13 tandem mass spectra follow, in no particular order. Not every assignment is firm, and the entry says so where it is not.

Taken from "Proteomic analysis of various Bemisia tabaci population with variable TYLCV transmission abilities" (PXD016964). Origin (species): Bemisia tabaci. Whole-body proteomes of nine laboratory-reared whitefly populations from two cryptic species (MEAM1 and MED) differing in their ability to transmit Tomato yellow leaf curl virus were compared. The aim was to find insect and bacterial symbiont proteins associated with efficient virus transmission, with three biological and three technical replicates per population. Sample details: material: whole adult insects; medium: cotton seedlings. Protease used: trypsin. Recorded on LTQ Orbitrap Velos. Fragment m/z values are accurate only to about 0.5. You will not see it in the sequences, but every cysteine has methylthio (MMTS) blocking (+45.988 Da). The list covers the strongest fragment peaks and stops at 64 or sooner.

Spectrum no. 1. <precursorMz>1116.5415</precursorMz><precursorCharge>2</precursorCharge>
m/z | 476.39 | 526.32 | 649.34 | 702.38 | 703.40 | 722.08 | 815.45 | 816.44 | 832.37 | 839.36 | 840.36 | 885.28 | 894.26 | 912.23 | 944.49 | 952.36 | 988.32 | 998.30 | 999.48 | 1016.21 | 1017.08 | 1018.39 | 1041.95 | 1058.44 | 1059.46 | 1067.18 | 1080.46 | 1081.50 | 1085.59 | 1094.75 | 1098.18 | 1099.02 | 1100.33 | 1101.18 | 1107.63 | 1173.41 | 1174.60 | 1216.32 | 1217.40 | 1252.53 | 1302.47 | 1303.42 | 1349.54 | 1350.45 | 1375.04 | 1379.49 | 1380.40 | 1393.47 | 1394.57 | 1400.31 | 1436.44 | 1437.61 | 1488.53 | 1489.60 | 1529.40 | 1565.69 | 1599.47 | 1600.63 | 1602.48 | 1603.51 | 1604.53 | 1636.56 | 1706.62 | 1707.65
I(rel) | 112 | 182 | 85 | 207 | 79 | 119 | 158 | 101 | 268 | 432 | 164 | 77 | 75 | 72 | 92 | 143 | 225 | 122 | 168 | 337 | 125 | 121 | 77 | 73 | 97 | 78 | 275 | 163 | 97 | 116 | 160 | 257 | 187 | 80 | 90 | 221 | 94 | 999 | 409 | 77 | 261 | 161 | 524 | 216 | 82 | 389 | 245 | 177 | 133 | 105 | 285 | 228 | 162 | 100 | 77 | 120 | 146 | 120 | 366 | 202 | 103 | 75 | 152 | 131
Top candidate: TLEDAVNWENDELGEEVLR via the M+1 peak (probable)
Ions assigned: y6+ at 702.38, y7+ at 815.45, y9+ at 1059.46, y10+ at 1173.41, y11+ at 1302.47, y12+ at 1488.53, y13+ at 1602.48, b9+ at 1058.44, b13+ at 1529.40, b8-NH3+ at 912.23, y8+ or y16++ at 944.49, y6+ M+1 at 703.40, y7+ M+1 at 816.44, y10+ M+1 at 1174.60, y11+ M+1 at 1303.42, y12+ M+1 at 1489.60, y13+ M+1 at 1603.51

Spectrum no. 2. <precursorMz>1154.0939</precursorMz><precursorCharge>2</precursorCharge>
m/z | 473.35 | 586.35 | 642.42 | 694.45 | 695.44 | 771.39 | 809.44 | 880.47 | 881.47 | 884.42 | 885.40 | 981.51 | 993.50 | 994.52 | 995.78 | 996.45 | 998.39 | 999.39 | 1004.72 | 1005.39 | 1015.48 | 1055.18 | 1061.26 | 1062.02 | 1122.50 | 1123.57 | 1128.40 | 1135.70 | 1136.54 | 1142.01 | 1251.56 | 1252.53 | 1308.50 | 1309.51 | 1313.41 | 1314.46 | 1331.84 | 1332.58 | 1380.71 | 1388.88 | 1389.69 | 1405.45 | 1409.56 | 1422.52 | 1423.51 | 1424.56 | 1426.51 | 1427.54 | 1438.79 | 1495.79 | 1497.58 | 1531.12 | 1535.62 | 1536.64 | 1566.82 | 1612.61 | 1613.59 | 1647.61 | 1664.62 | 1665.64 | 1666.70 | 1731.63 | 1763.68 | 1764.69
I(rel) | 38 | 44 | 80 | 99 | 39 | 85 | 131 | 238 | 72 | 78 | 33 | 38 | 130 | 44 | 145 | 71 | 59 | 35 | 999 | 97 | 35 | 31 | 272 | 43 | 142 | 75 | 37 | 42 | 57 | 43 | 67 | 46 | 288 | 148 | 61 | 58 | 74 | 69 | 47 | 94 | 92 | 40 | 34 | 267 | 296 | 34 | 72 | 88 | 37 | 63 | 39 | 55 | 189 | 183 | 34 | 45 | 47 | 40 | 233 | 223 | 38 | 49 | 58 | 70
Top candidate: GQLPFVELN[Deamidated]GEEIADSSFIIK (possible); alternatively GQLPFVELNGEEIADSSFIIK via the M+1 peak (unlikely)
Ions assigned (top candidate): y6+ at 694.45, y7+ at 809.44, y8+ at 880.47, y9+ at 993.50, y10+ at 1122.50, y11+ at 1251.56, y12+ at 1308.50, y13+ at 1423.51, y16+ at 1764.69, y18++ at 1004.72, b6+ at 642.42, b7+ at 771.39, b8+ at 884.42, b13+ at 1427.54, y15-H2O+ at 1647.61, b9-H2O+ at 981.51, b13-H2O+ at 1409.56, y6+ M+1 at 695.44, y8+ M+1 at 881.47, b8+ M+1 at 885.40, y9+ M+1 at 994.52, y10+ M+1 at 1123.57, y11+ M+1 at 1252.53, y12+ M+1 at 1309.51, y13+ M+1 at 1424.56

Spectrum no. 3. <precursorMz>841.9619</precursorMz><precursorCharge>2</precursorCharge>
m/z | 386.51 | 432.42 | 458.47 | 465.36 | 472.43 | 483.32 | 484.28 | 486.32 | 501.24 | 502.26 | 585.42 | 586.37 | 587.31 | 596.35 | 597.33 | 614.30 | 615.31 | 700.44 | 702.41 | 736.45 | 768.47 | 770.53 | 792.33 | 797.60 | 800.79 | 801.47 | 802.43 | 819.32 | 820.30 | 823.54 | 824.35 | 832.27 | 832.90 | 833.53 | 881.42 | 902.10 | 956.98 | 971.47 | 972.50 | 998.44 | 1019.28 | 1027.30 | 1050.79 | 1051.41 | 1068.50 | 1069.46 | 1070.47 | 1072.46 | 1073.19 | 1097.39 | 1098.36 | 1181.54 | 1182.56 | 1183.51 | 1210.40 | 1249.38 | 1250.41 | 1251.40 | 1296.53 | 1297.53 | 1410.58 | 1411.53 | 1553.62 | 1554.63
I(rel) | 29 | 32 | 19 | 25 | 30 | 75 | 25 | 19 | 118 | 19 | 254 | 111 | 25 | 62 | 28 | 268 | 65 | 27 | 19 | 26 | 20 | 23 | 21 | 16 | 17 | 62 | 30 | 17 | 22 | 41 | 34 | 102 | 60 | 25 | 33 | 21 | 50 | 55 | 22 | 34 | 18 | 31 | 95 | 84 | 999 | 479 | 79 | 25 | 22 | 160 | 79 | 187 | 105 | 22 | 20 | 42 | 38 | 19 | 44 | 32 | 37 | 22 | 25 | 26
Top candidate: KGAEDIPGLTDISIPR via the M+1 peak (confident)
Ions assigned: y5+ at 585.42, y6+ at 700.44, y7+ at 801.47, y9+ at 971.47, y10+ at 1068.50, y11+ at 1181.54, y12+ at 1296.53, y15+ at 1553.62, b5+ at 501.24, b6+ at 614.30, b9+ at 881.42, b11+ at 1097.39, b12+ at 1210.40, b14+ at 1410.58, y10-NH3+ at 1051.41, b6-H2O+ at 596.35, parent-H2O++ at 832.27, b5+ M+1 at 502.26, y5+ M+1 at 586.37, b6+ M+1 at 615.31, y7+ M+1 at 802.43, y9+ M+1 at 972.50, y10+ M+1 at 1069.46, b11+ M+1 at 1098.36, y11+ M+1 at 1182.56, b14+ M+1 at 1411.53, y15+ M+1 at 1554.63

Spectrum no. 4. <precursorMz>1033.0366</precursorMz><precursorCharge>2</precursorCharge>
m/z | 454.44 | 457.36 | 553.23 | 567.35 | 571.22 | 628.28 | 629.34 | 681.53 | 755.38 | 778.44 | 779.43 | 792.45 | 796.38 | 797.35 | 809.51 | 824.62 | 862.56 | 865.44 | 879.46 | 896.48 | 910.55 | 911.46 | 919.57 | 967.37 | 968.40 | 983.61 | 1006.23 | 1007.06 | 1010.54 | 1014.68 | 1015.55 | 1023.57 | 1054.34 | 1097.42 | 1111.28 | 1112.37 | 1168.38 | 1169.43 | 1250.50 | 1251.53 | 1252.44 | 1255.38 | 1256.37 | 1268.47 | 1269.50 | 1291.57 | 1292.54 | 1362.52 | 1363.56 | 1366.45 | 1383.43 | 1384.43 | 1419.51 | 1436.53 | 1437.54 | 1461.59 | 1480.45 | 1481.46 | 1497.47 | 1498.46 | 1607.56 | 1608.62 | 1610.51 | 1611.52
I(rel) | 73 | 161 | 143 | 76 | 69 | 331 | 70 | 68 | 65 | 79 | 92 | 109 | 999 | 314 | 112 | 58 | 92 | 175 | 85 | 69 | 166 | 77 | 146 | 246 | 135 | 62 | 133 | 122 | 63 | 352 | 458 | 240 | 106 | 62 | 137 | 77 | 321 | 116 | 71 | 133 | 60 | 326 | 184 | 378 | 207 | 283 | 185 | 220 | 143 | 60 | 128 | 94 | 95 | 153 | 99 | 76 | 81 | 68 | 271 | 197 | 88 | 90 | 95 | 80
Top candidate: ILNILNQSGGSGNPAGNGPQR via the M+1 peak (confident)
Ions assigned: y5+ at 571.22, y8+ at 796.38, y10+ at 967.37, y11+ at 1054.34, y12+ at 1111.28, y13+ at 1168.38, y14+ at 1255.38, y15+ at 1383.43, y16+ at 1497.47, y17+ at 1610.51, y18++ at 862.56, y19++ at 919.57, b5+ at 567.35, b6+ at 681.53, b7+ at 809.51, b8+ at 896.48, b10+ at 1010.54, b11+ at 1097.42, b13+ at 1268.47, b15+ at 1436.53, b17+ at 1607.56, y5-H2O+ at 553.23, y8-H2O+ at 778.44, y15-NH3+ at 1366.45, y16-NH3+ at 1480.45, b7-NH3+ at 792.45, b8-NH3+ at 879.46, b13-H2O+ at 1250.50, b13-NH3+ at 1251.53, b15-NH3+ at 1419.51, y6+ or y14++ at 628.28, y19-H2O++ or y9+ at 910.55, parent-H2O++ at 1023.57, y8+ M+1 at 797.35, y10+ M+1 at 968.40, y12+ M+1 at 1112.37, y13+ M+1 at 1169.43, b13-NH3+ M+1 at 1252.44, y14+ M+1 at 1256.37, b13+ M+1 at 1269.50, y15+ M+1 at 1384.43, b15+ M+1 at 1437.54, y16-NH3+ M+1 at 1481.46, y16+ M+1 at 1498.46, b17+ M+1 at 1608.62, y17+ M+1 at 1611.52

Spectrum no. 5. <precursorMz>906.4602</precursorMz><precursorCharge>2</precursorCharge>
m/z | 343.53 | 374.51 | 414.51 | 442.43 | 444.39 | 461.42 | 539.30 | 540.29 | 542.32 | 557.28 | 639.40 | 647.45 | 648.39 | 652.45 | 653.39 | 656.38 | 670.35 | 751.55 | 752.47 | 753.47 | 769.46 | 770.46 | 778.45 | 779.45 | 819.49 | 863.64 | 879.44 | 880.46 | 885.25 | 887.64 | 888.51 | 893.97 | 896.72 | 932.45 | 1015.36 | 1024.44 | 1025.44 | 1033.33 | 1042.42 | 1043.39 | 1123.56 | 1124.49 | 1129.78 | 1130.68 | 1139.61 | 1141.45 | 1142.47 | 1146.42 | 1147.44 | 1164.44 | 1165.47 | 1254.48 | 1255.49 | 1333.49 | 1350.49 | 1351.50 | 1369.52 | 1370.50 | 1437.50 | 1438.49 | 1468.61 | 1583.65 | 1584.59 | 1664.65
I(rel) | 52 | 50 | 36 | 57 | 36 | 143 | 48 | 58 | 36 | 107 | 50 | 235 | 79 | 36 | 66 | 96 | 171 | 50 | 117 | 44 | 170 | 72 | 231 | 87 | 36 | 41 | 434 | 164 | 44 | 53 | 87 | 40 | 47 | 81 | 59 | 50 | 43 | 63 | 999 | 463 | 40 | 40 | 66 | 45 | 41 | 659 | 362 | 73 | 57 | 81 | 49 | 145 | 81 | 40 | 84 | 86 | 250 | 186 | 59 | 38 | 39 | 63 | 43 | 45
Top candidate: INDVDIVYTMWSNLK via the M+1 peak (confident)
Ions assigned: y4+ at 461.42, y5+ at 647.45, y6+ at 778.45, y7+ at 879.44, y8+ at 1042.42, y9+ at 1141.45, y10+ at 1254.48, y11+ at 1369.52, y12+ at 1468.61, y13+ at 1583.65, b5+ at 557.28, b6+ at 670.35, b7+ at 769.46, b8+ at 932.45, b9+ at 1033.33, b10+ at 1164.44, b11+ at 1350.49, b12+ at 1437.50, b14+ at 1664.65, y8-H2O+ at 1024.44, y9-H2O+ at 1123.56, y9-NH3+ at 1124.49, b5-H2O+ at 539.30, b5-NH3+ at 540.29, b6-H2O+ at 652.45, b6-NH3+ at 653.39, b7-H2O+ at 751.55, b7-NH3+ at 752.47, b9-H2O+ at 1015.36, b10-H2O+ at 1146.42, b11-NH3+ at 1333.49, y5+ M+1 at 648.39, b7-NH3+ M+1 at 753.47, b7+ M+1 at 770.46, y6+ M+1 at 779.45, y7+ M+1 at 880.46, y8+ M+1 at 1043.39, y9+ M+1 at 1142.47, b10+ M+1 at 1165.47, y10+ M+1 at 1255.49, y11+ M+1 at 1370.50, b12+ M+1 at 1438.49, y13+ M+1 at 1584.59

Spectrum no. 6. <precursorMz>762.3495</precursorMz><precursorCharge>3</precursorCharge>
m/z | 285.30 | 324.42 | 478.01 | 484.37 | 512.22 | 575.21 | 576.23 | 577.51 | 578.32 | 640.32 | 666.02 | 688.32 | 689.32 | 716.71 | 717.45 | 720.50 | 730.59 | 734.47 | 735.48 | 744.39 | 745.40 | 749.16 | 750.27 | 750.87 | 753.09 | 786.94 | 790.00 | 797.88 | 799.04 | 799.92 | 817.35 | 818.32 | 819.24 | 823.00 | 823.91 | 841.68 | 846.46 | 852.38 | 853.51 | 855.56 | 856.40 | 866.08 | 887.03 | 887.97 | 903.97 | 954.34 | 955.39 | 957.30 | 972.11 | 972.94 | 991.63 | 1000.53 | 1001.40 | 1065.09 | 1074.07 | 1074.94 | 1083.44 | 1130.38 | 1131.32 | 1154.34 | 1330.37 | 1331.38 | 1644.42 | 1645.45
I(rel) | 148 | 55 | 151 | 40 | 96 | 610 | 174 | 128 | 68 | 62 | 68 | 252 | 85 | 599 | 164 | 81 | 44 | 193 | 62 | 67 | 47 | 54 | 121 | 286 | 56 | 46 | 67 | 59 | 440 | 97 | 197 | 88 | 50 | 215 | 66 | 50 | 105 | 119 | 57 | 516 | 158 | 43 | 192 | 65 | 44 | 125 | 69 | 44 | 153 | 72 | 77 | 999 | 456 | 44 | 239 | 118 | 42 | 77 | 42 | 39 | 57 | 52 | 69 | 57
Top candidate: HFGGIKPDYDAEHELPGPCR via the M+1 peak (confident)
Ions assigned: y5+ at 575.21, y6+ at 688.32, y7+ at 817.35, y8+ at 954.34, y9+ at 1083.44, y10+ at 1154.34, y10++ at 577.51, y12++ at 716.71, y14++ at 823.00, y15++ at 887.03, y18++ at 1000.53, y19++ at 1074.07, b5+ at 512.22, b6+ at 640.32, b8+ at 852.38, b10+ at 1130.38, b12++ at 666.02, b13++ at 734.47, b14++ at 799.04, b15++ at 855.56, b16++ at 903.97, y19-H2O++ at 1065.09, b14-H2O++ at 790.00, b15-H2O++ at 846.46, y4+ or y8++ at 478.01, y17++ or b18-H2O++ at 972.11, y5+ M+1 at 576.23, y6+ M+1 at 689.32, y7+ M+1 at 818.32, b8+ M+1 at 853.51, y8+ M+1 at 955.39, b10+ M+1 at 1131.32

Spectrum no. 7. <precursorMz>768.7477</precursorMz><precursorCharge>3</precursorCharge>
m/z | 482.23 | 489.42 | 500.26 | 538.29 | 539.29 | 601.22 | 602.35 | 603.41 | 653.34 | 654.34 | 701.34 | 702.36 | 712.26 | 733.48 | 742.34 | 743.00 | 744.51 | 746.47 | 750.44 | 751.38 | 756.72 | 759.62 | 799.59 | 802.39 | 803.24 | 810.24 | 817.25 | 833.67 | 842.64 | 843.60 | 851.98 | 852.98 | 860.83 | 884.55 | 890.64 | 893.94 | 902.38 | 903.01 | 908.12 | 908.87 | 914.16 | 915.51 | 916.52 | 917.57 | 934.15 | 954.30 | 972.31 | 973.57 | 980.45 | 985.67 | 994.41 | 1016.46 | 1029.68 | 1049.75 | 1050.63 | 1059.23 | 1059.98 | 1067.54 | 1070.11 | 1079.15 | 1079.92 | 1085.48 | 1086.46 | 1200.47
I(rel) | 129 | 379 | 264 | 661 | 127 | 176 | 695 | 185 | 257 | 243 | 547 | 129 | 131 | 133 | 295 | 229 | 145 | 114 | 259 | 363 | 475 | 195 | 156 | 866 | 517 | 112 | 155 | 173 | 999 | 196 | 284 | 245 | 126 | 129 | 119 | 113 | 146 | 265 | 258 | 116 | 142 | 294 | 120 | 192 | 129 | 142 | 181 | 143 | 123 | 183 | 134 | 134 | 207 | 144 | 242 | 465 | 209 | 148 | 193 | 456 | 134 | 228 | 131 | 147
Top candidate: SVEALTEELLDSTLTVINEVK via the M+1 peak (confident)
Ions assigned: y4+ at 489.42, y5+ at 602.35, y6+ at 701.34, y7+ at 802.39, y8+ at 915.51, y9+ at 1016.46, y16++ at 902.38, y19++ at 1059.23, b5+ at 500.26, b10+ at 1085.48, b11+ at 1200.47, b14++ at 751.38, b17++ at 908.12, b19++ at 1029.68, b20++ at 1079.15, b5-H2O+ at 482.23, b10-H2O+ at 1067.54, b16-H2O++ at 842.64, y5+ M+1 at 603.41, y6+ M+1 at 702.36, y7+ M+1 at 803.24, y8+ M+1 at 916.52, b10+ M+1 at 1086.46

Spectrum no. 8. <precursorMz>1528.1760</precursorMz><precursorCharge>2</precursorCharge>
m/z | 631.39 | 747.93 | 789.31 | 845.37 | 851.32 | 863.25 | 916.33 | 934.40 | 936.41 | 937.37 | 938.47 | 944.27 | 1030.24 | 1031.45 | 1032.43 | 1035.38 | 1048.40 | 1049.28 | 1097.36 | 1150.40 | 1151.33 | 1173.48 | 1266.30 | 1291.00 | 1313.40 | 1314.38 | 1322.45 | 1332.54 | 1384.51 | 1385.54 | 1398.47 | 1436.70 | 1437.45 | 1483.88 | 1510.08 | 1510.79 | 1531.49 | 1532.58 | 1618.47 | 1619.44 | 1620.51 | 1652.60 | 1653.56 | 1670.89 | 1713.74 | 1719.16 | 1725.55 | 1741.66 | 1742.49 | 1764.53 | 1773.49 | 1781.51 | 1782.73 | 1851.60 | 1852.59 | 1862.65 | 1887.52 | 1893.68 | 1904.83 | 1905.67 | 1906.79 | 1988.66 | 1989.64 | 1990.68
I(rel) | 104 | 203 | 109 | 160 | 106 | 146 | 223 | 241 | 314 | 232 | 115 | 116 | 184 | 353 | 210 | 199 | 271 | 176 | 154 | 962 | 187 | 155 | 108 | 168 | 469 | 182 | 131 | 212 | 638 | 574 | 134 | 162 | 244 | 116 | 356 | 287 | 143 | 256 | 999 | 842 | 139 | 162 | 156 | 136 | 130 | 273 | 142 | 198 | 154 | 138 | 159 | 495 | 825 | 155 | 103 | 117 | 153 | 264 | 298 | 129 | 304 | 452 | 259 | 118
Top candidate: AAVVDEYDANPQYSFAYDVNDSLTGDSK via the M+1 peak (likely); alternatively AAVVDEYDANPQYSFAYDVN[Deamidated]DSLTGDSK (unlikely)
Ions assigned (top candidate): y9+ at 936.41, y10+ at 1035.38, y11+ at 1150.40, y12+ at 1313.40, y13+ at 1384.51, y14+ at 1531.49, y15+ at 1618.47, y16+ at 1781.51, b8+ at 863.25, b9+ at 934.40, b10+ at 1048.40, b13+ at 1436.70, b16+ at 1741.66, b17+ at 1904.83, b8-H2O+ at 845.37, b9-H2O+ at 916.33, b10-H2O+ at 1030.24, b10-NH3+ at 1031.45, b15-H2O+ at 1652.60, y9+ M+1 at 937.37, b10-NH3+ M+1 at 1032.43, b10+ M+1 at 1049.28, y11+ M+1 at 1151.33, y12+ M+1 at 1314.38, y13+ M+1 at 1385.54, y15+ M+1 at 1619.44, b16+ M+1 at 1742.49, b17+ M+1 at 1905.67

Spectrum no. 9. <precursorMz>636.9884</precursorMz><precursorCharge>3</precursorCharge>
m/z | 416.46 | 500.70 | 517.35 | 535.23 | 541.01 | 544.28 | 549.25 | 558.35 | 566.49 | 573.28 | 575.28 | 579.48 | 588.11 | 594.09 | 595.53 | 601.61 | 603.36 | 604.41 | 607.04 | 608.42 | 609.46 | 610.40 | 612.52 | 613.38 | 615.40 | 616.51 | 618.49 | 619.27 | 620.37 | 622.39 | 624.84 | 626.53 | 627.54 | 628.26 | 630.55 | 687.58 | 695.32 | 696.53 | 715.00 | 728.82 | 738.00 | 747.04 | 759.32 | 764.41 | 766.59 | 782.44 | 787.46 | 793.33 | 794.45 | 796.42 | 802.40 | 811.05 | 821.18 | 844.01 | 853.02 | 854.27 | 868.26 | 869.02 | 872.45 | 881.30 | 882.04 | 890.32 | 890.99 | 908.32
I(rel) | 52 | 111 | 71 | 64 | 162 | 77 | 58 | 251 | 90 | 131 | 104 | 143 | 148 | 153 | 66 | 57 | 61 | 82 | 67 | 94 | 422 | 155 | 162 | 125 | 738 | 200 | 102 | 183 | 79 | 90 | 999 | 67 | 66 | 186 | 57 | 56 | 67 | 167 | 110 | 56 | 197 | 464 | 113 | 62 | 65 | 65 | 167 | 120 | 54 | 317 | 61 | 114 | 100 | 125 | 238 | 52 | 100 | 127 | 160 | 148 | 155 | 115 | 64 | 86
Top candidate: ATDKTFEDKLM[Oxidation]SAHLGK via the M+1 peak (confident)
Ions assigned: y6+ at 612.52, y7+ at 759.32, y8+ at 872.45, y9++ at 500.70, y10++ at 558.35, y12++ at 696.53, y13++ at 747.04, y14++ at 811.05, b5+ at 517.35, b7+ at 793.33, b8+ at 908.32, b10++ at 575.28, b14++ at 796.42, b15++ at 853.02, b7+ M+1 at 794.45

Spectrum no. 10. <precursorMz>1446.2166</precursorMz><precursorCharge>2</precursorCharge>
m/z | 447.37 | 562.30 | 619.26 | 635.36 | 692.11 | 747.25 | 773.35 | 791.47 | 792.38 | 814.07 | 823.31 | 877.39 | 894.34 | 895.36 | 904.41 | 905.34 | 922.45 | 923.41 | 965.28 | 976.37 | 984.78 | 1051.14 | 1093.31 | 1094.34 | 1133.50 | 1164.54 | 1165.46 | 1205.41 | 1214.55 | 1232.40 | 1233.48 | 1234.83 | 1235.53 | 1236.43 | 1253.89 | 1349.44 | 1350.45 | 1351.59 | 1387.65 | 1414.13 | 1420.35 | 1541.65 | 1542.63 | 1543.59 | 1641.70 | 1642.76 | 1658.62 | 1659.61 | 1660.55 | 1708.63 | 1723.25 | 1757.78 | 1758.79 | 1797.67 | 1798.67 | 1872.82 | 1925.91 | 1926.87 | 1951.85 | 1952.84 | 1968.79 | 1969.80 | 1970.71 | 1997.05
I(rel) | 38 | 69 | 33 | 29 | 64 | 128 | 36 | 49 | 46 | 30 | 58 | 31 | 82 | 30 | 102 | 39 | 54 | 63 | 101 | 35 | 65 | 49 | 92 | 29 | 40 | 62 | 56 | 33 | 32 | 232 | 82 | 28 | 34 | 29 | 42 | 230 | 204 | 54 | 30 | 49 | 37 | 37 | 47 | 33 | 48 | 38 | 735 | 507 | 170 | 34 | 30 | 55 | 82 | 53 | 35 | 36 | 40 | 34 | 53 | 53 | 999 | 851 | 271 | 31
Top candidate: VAVDATAYMPNVPLVNAAQAFNADANSR via the M+1 peak (likely); alternatively VAVDATAYMPNVPLVN[Deamidated]AAQAFNADANSR (unlikely)
Ions assigned (top candidate): y7+ at 747.25, y9+ at 965.28, y10+ at 1093.31, y12+ at 1235.53, y13+ at 1349.44, y16+ at 1658.62, y17+ at 1757.78, y19+ at 1968.79, y19++ at 984.78, b11+ at 1133.50, b12+ at 1232.40, b15+ at 1541.65, b18+ at 1797.67, b19+ at 1925.91, y16-NH3+ at 1641.70, y19-NH3+ at 1951.85, b8-H2O+ at 773.35, b9-H2O+ at 904.41, b12-H2O+ at 1214.55, b17-H2O+ at 1708.63, y8+ or a9+ at 894.34, b9-H2O+ M+1 at 905.34, y10+ M+1 at 1094.34, b12+ M+1 at 1233.48, y12+ M+1 at 1236.43, y13+ M+1 at 1350.45, y16-NH3+ M+1 at 1642.76, y16+ M+1 at 1659.61, b18+ M+1 at 1798.67, b19+ M+1 at 1926.87, y19-NH3+ M+1 at 1952.84, y19+ M+1 at 1969.80

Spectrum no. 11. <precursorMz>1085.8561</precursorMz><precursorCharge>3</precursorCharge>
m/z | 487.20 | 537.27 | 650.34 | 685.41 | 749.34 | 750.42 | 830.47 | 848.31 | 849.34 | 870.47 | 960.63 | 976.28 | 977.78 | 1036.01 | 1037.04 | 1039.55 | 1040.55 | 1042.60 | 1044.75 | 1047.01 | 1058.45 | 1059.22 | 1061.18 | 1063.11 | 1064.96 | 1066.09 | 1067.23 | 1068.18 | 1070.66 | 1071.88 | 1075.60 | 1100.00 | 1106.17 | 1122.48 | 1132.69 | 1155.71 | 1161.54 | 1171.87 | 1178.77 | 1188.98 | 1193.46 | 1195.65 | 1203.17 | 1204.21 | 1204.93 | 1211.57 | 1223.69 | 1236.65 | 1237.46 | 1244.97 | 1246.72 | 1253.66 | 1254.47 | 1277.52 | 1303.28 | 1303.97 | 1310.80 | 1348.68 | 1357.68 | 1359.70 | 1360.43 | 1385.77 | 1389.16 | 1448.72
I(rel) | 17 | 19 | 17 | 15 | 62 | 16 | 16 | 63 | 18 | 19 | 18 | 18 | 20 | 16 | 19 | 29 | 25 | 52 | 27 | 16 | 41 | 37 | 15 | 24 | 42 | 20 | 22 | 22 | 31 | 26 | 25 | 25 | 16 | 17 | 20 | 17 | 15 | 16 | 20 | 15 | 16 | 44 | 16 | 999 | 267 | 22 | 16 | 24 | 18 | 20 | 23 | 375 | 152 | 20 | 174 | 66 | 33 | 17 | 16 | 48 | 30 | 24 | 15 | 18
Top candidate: YDEELVVPIIENTPFEEDLKDSMAQAMK via the M+1 peak (probable)
Ions assigned: y18++ at 1042.60, y21++ at 1204.21, y22++ at 1253.66, y23++ at 1303.28, y24++ at 1359.70, b7+ at 848.31, b9+ at 1058.45, b7+ M+1 at 849.34

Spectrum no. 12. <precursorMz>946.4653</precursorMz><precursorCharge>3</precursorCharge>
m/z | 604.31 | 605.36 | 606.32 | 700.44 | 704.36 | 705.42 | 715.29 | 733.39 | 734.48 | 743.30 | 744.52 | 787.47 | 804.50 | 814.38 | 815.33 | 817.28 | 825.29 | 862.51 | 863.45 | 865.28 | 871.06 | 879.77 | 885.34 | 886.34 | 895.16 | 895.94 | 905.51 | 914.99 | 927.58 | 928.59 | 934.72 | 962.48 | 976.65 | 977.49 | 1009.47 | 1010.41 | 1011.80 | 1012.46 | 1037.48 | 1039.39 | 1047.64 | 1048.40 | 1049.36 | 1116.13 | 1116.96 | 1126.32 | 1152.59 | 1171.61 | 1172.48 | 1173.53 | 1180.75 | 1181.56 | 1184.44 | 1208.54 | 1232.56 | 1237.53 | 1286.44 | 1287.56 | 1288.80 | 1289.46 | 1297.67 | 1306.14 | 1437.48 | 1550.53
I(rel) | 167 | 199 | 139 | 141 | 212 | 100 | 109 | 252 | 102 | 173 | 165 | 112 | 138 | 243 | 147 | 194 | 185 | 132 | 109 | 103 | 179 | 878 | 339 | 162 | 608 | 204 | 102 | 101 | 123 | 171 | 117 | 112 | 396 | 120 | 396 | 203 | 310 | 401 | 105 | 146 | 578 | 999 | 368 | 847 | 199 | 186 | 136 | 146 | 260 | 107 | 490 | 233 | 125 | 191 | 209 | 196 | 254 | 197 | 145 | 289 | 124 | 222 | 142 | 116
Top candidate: AEYIEHAAYPYEINYFEKPYVVK via the M+1 peak (confident)
Ions assigned: y5+ at 605.36, y6+ at 733.39, y7+ at 862.51, y8+ at 1009.47, y9+ at 1172.48, y11++ at 700.44, y14++ at 895.16, y15++ at 976.65, y16++ at 1012.46, y17++ at 1047.64, y18++ at 1116.13, y19++ at 1180.75, y21+++ at 879.77, b6+ at 743.30, b7+ at 814.38, b8+ at 885.34, b9+ at 1048.40, b12+ at 1437.48, b15-H2O++ at 905.51, a6+ or y6-H2O+ at 715.29, y20++ or b20-H2O++ at 1237.53, y6+ M+1 at 734.48, b7+ M+1 at 815.33, b8+ M+1 at 886.34, y8+ M+1 at 1010.41, b9+ M+1 at 1049.36, y9+ M+1 at 1173.53

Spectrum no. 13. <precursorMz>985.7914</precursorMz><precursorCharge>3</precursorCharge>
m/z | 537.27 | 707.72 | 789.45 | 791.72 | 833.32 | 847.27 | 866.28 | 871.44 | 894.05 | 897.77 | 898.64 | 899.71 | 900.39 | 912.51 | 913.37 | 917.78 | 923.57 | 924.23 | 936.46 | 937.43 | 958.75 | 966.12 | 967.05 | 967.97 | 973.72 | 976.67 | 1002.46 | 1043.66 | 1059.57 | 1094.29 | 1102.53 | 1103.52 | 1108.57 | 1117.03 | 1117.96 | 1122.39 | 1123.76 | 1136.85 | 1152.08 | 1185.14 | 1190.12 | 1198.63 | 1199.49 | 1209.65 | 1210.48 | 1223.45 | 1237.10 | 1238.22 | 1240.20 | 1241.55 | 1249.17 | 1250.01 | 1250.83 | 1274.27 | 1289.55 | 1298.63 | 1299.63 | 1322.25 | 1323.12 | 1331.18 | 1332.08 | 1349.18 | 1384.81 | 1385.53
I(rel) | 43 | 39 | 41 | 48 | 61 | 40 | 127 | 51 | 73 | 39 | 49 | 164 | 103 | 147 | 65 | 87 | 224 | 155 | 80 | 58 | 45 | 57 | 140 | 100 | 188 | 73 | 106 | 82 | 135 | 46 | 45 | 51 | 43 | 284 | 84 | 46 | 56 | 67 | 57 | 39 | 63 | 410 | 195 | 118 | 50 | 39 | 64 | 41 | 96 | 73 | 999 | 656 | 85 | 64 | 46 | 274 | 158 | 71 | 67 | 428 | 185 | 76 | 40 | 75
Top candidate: GEATVTYDDAHTAQSAITWFHDKDFK via the M+1 peak (confident)
Ions assigned: y4+ at 537.27, y6+ at 789.45, y7+ at 936.46, y9+ at 1223.45, y17++ at 1002.46, y18++ at 1059.57, y19++ at 1117.03, y20++ at 1198.63, y21++ at 1249.17, y22++ at 1298.63, y23++ at 1349.18, y24++ at 1384.81, y24+++ at 923.57, b21++ at 1152.08, b22++ at 1209.65, b24++ at 1331.18, y21-H2O++ at 1240.20, y22+++ or b17++ at 866.28, y7+ M+1 at 937.43